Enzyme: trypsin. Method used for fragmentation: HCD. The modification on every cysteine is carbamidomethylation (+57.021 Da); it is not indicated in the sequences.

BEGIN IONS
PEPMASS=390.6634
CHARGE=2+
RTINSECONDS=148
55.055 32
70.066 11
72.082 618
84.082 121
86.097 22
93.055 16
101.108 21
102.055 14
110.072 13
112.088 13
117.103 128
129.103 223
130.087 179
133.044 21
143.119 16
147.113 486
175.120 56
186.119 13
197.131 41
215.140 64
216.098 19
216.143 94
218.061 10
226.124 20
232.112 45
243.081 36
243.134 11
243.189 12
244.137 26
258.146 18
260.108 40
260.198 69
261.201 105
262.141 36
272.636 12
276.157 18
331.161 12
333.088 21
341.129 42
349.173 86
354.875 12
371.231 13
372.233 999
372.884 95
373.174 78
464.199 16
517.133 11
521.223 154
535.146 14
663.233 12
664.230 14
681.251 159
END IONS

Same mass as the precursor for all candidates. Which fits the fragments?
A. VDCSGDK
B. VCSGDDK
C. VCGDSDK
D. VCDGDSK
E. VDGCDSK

C = VCGDSDK.

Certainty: secure
Peak assignments: imm V = 72.08, imm K-NH3 = 84.08, imm K = 101.11, y1-H2O = 129.10, y1-NH3 = 130.09, imm C(cam) = 133.04, y1 = 147.11, int CG = 218.06, a2 = 232.11, b2 = 260.11, y2 = 262.14, y3-H2O = 331.16, int CGD = 333.09, y6(2+) = 341.13, y3 = 349.17, y4 = 464.20, y5 = 521.22, y6-NH3 = 664.23, y6 = 681.25